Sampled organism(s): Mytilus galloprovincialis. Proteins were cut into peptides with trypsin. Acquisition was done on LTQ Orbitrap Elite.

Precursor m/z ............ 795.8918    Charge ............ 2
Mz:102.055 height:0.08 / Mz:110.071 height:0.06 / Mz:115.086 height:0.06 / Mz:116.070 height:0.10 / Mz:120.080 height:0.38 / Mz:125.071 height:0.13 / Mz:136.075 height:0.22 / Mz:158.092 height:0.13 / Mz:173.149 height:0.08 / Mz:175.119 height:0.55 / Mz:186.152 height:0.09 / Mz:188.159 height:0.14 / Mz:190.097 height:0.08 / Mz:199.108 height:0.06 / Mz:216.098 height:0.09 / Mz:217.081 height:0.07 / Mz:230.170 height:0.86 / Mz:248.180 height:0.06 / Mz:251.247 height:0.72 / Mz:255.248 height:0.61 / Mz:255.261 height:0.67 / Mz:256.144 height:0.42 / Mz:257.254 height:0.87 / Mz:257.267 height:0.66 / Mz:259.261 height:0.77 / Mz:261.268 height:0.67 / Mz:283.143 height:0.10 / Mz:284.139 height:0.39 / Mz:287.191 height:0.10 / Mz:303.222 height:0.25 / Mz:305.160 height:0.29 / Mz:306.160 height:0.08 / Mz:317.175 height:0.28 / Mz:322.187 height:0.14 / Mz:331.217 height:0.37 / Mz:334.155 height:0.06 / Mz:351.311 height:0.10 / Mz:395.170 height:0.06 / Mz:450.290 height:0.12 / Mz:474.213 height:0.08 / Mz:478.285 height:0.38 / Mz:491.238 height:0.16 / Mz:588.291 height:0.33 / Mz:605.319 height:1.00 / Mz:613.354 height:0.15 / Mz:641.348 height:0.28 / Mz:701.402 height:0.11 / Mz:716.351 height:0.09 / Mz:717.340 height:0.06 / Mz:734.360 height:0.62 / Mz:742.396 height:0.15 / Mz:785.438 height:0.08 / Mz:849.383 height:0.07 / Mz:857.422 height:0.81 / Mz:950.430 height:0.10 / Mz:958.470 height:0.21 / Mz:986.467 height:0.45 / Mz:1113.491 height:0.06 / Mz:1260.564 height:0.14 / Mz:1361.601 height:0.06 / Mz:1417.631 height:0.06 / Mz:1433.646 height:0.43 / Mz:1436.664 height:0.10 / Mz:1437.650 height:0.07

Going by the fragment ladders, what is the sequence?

Since the precursor at m/z 795.8918 has charge 2+, its neutral mass is 1589.769 Da.

y-ion series, C-terminus onward, starting at 19.018 (water plus a proton):
y1 175.119: +156.101 = R
y2 322.187: +147.068 = F
y4 605.319: +283.132 = a gap, perhaps P + W
y5 734.360: +129.041 = E
y6 849.383: +115.023 = D
y7 950.430: +101.047 = T
y8 1113.491: +163.061 = Y
y9 1260.564: +147.073 = F
Beyond the last y ion, up to the whole peptide (MH+): 330.21 = T with the terminal +229.16

The b ions, taken from the N-terminus, build up from a proton (1.007):
b1 331.217: +330.210 = T with the terminal +229.16
b2 478.285: +147.068 = F
b3 641.348: +163.063 = Y
b4 742.396: +101.048 = T
b5 857.422: +115.026 = D
b6 986.467: +129.045 = E

Sequence with mass gaps: [+229.1629]-TFYTDE(283.132 Da)FR.

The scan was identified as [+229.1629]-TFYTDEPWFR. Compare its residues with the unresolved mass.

PW accounts for the 283.132 gap (calc. 283.132).
Its calculated mass is 1589.772 Da, and the precursor gives 1589.769.

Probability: 99%
Identified fragments: y1 175.119; y2 322.187; y4 605.319; y5 734.360; y6 849.383; y7 950.430; y8 1113.491; y9 1260.564; b1 331.217; b2 478.285; b3 641.348; b4 742.396; b5 857.422; b6 986.467; y1-NH3 158.092; y2-NH3 305.160; y3-NH3 491.238; y4-NH3 588.291; y5-H2O 716.351; y5-NH3 717.340; a1 303.222; a2 450.290; a3 613.354; a6 958.470; int(TD) 217.081; int(PW-CO) 256.144; int(PW) 284.139; int(WF-CO) 306.160; int(WF) 334.155; imm. E 102.055; imm. F 120.080; imm. Y 136.075; whole tag 230.170